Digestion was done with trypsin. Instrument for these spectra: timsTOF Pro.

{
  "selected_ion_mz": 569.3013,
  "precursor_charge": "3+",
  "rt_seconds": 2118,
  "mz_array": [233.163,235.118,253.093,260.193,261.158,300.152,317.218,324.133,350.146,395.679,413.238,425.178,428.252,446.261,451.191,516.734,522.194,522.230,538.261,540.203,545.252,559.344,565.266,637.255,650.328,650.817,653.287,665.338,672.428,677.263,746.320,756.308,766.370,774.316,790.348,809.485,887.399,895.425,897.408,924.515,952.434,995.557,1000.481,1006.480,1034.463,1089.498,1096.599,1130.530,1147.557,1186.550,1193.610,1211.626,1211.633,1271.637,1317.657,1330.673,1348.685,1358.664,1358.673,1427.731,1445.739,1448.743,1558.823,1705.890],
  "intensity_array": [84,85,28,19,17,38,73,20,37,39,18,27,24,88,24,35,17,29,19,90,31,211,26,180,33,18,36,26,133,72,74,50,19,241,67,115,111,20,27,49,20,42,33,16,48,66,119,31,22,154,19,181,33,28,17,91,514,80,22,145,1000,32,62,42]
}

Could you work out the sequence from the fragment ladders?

The precursor ion (m/z 569.3013, charge 3+) has a neutral mass of 1704.882 Da.

y series, C-terminal end first, starting from the mass of water plus a proton (19.018):
y 317.218: +298.200 = residues left unassigned
y 446.261: +129.043 = E
y 559.344: +113.083 = L/I
y 672.428: +113.084 = L/I
y 809.485: +137.057 = H
y 924.515: +115.030 = D
y 995.557: +71.042 = A
y 1096.599: +101.042 = T
y 1211.626: +115.027 = D
y 1348.685: +137.059 = H
y 1445.739: +97.054 = P
y 1558.823: +113.084 = L/I
From the final y ion to the full peptide (MH+): 147.07 = F

Series: b; read from: N-terminus; start: a proton (1.007):
b2 261.158: +260.151 = a gap that may be F + L/I (this step gives no order)
b 897.408: +636.250 = residues left unassigned
b 1034.463: +137.055 = H
b 1147.557: +113.094 = L/I

The steps fix FLPHDTADHLLE[298.200 Da], where a mass stands for residues that they leave open. Leu and Ile weigh the same, so both are written L.

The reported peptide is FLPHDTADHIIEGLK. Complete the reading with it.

298.200: GLK, 298.200 by calculation
The whole peptide comes to 1704.884 Da, against 1704.882 measured.

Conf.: confident, 99%
Annotation: {"y13": 1445.739, "y12": 1348.685, "y5": 559.344, "y11": 1211.626, "internal PHDTAD": 637.255, "y13-H2O": 1427.731, "y6": 672.428, "y10": 1096.599, "y7": 809.485, "y12-H2O": 1330.673, "y4": 446.261, "internal PH": 235.118, "a2": 233.163, "y3": 317.218, "y14": 1558.823, "y8": 924.515, "b9": 1034.463, "parent": 1705.890, "y9": 995.557, "internal PHD": 350.146, "internal PHDTA": 522.230, "internal HD": 253.093, "internal HDTA": 425.178, "b8": 897.408, "internal PHDT": 451.191, "y4-H2O": 428.252, "b10": 1147.557, "y11-H2O": 1193.610, "internal IIEG": 413.238, "b2": 261.158}